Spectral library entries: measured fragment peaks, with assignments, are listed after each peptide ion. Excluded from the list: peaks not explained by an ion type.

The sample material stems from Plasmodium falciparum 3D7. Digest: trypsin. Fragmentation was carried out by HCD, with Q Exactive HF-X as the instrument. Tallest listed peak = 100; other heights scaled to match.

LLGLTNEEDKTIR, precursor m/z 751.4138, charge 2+
  199.181 93 (a2+)
  284.198 95 (b3+)
  389.254 17 (y3+)
  517.351 28 (y4+)
  553.275 28 (y9++)
  632.376 14 (y5+)
  638.335 60 (y11++)
  694.874 35 (y12++)
  743.398 14 (y6-H2O+)
  761.427 21 (y6+)
  872.438 6 (y7-H2O+)
  890.456 28 (y7+)
  987.482 9 (y8-NH3+)
  1004.506 49 (y8+)
  1087.541 6 (y9-H2O+)
  1088.519 13 (y9-NH3+)
  1105.550 100 (y9+)
  1218.654 7 (y10+)
  1275.655 65 (y11+)
Match confidence: 99%

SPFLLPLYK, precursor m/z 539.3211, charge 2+
  84.081 16 (imm K-NH3)
  86.097 100 (imm L/I)
  120.081 47 (imm F)
  129.103 19 (y1-H2O+)
  157.098 52 (a2+)
  185.093 31 (b2+)
  211.144 7 (LP internal)
  217.135 16 (PF-CO internal)
  233.164 11 (FL-CO internal)
  245.128 8 (PF internal)
  261.160 9 (FL internal)
  310.176 19 (y2+)
  332.159 14 (b3+)
  374.207 7 (PLY internal)
  495.808 5 (y8++)
  520.314 49 (y4+)
  633.396 24 (y5+)
  746.482 21 (y6+)
  893.561 22 (y7+)
Match confidence: 99%

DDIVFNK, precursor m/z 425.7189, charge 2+
  72.082 18 (imm V)
  84.082 13 (imm K-NH3)
  86.097 100 (imm L/I)
  120.081 30 (imm F)
  129.103 22 (y1-H2O+)
  147.113 18 (y1+)
  203.067 6 (a2+)
  261.157 12 (y2+)
  507.294 10 (y4+)
  603.354 1 (y5-NH3+)
  620.379 3 (y5+)
Match confidence: 95%